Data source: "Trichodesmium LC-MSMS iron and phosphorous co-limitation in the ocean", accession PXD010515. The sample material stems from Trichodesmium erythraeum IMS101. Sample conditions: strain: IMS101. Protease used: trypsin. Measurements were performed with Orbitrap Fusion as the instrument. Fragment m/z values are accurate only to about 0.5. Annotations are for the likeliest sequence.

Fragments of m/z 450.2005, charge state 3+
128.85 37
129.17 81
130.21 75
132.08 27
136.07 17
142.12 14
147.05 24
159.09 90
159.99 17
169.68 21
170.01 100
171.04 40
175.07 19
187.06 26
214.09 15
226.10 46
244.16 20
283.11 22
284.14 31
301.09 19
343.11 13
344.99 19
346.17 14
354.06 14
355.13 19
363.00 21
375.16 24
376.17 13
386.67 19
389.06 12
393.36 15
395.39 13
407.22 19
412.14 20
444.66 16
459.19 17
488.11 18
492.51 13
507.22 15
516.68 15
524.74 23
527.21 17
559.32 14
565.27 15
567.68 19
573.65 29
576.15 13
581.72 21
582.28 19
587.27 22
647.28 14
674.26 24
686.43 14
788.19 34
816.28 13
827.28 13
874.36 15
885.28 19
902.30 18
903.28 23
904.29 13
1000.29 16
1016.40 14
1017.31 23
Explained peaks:
y1	147.05
y4	375.16
y10^2	524.74
y11^2	581.72
y1-H2O	129.17
y2-NH3	244.16
b2-H2O	283.11
b2-NH3	284.14
immonium W	159.09
Match: WNSGREEDGGNK
Match probability: 0.99
Other possibilities: none in contention
Modified residues: none; Chemical formula: C54H81N19O22; Explained intensity: 22%; Bonds covered: 4 of 11; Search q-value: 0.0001